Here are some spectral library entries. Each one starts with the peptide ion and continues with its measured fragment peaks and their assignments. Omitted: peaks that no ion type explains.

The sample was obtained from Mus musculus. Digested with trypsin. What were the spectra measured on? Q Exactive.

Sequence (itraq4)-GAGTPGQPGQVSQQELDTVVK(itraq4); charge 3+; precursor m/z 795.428
101.071 14 imm Q
145.108 20 whole tag
155.082 13 int(PG)
283.140 100 int(PGQ)
291.215 84 y(1)
330.189 26 b(3)
382.208 14 int(PGQV)
390.283 68 y(2)
403.242 15 a(4)
413.226 69 b(4)-H2O
431.237 71 b(4)
489.352 18 y(3)
585.312 22 b(6)
590.400 34 y(4)
602.338 22 y(9)²⁺
685.375 18 a(7)
695.362 13 b(7)-H2O
705.427 24 y(5)
713.370 84 b(7)
818.512 16 y(6)
947.555 13 y(7)
How sure: 99%

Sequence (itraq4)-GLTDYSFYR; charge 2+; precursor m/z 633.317
120.081 24 imm F
136.076 32 imm Y
145.108 13 whole tag
158.092 16 y(1)-NH3
174.135 20 a(1)
175.119 58 y(1)
202.130 43 b(1)
287.220 23 a(2)
315.215 20 b(2)
321.156 27 y(2)-NH3
338.182 7 y(2)
398.252 11 b(3)-H2O
416.263 8 b(3)
468.224 9 y(3)-NH3
531.290 66 b(4)
572.283 14 y(4)
624.313 6 precursor-H2O²⁺
694.355 17 b(5)
735.346 100 y(5)
763.375 25 b(6)-H2O
781.386 18 b(6)
850.374 23 y(6)
910.444 8 b(7)-H2O
951.422 35 y(7)
1064.505 21 y(8)
How sure: 99%

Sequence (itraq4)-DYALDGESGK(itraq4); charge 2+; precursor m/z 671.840
136.076 18 imm Y
145.108 34 whole tag
260.136 73 b(1)
291.215 49 y(1)
348.236 37 y(2)
395.205 16 a(2)
423.199 45 b(2)
435.268 66 y(3)
466.242 21 a(3)
494.237 80 b(3)
564.311 11 y(4)
607.325 11 b(4)
621.333 100 y(5)
722.347 29 b(5)
736.360 57 y(6)
849.443 31 y(7)
920.481 27 y(8)
1083.543 17 y(9)
How sure: 99%

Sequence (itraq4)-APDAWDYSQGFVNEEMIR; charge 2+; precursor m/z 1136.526
120.080 8 imm F
136.076 8 imm Y
159.091 17 imm W
175.119 53 y(1)
185.092 10 int(PD-CO)
188.149 59 a(1)
213.087 52 int(PD)
216.098 9 int(SQ)
216.146 60 b(1)
244.092 10 int(NE)
284.123 55 int(PDA)
288.203 10 y(2)
302.114 11 int(WD)
333.155 8 int(QGF)
373.135 17 int(NEE)
419.242 24 y(3)
428.226 100 b(3)
470.204 11 int(PDAW)
488.179 8 int(DAWD)
499.263 36 b(4)
548.287 34 y(4)
585.230 29 int(PDAWD)
791.369 18 y(6)
800.374 36 b(6)
1037.503 13 y(8)
1094.526 29 y(9)
1205.565 12 y(10)-NH3
1222.593 11 y(10)
1309.619 28 y(11)
1472.685 36 y(12)
1587.704 13 y(13)
1844.826 9 y(15)
How sure: 99%

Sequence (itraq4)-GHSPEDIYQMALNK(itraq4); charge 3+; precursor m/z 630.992
136.076 69 imm Y
145.109 11 whole tag
291.215 43 y(1)
292.129 14 int(YQ)
326.662 8 b(5)²⁺
339.190 10 b(2)
342.129 10 int(PED)
375.170 22 b(6)-H2O²⁺
384.176 100 b(6)²⁺
388.231 11 y(2)-NH3
405.258 51 y(2)
408.211 17 b(3)-H2O
426.222 26 b(3)
440.718 24 b(7)²⁺
518.342 36 y(3)
522.250 8 b(8)²⁺
586.279 10 b(9)²⁺
589.379 42 y(4)
652.319 7 b(5)
720.421 31 y(5)
749.334 10 b(6)-H2O
767.345 74 b(6)
831.453 14 y(6)-NH3
848.480 9 y(6)
880.429 33 b(7)
1043.493 12 b(8)
1171.549 6 b(9)
How sure: 99%